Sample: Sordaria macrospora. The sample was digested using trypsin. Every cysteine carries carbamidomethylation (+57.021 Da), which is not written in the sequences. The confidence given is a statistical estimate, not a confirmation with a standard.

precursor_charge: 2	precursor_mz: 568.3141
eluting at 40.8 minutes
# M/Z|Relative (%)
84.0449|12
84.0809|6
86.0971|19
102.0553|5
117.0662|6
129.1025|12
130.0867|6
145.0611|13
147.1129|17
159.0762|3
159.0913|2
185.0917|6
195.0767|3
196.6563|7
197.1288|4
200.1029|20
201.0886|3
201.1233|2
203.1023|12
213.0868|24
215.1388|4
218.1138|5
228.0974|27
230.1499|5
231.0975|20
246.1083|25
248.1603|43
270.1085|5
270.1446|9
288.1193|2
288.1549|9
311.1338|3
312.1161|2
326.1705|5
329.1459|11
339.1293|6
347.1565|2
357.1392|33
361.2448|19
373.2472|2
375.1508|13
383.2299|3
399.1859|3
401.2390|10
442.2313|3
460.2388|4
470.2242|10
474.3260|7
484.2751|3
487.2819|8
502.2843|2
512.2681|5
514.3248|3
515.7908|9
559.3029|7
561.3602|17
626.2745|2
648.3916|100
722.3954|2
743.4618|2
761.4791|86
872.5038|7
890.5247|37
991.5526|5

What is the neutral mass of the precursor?
The expression (m/z − 1.00728) × 2 evaluates to 1134.614 Da.

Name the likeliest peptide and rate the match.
{"SGTEISSLITK": "99%"}

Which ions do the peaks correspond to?
y1 = 147.11, y2 = 248.16, y3 = 361.24, y4 = 474.33, y5 = 561.36, y6 = 648.39, y7 = 761.48, y8 = 890.52, b2 = 145.06, b3 = 246.11, b4 = 375.15, y1-H2O = 129.10, y1-NH3 = 130.09, y2-H2O = 230.15, y7-H2O = 743.46, y8-H2O = 872.50, y9-H2O^2 = 487.28, y10-H2O^2 = 515.79, b3-H2O = 228.10, b4-H2O = 357.14, b5-H2O = 470.22, a2 = 117.07, a3 = 218.11, a4 = 347.16, p-H2O^2 = 559.30, int(GT) = 159.08, int(IT-H2O) = 197.13, int(IS) = 201.12, int(TE-CO) = 203.10, int(TE-H2O) = 213.09, int(IT) = 215.14, int(TE) = 231.10, int(GTE-H2O) = 270.11, int(ISS-H2O) = 270.14, int(GTE) = 288.12, int(ISS) = 288.15, int(ISSL) = 401.24, imm E-H2O = 84.04, imm K-NH3 = 84.08, imm L/I = 86.10, imm E = 102.06

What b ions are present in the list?
b2, b3 and b4.

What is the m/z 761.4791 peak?
The peak at m/z 761.4791 is the ion y7, which here means the last 7 residues (ISSLITK), charge 1+.

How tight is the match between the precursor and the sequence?
The error is +0.4 ppm, given a calculated m/z of 568.3139.

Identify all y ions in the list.
y1, y2, y3, y4, y5, y6, y7 and y8.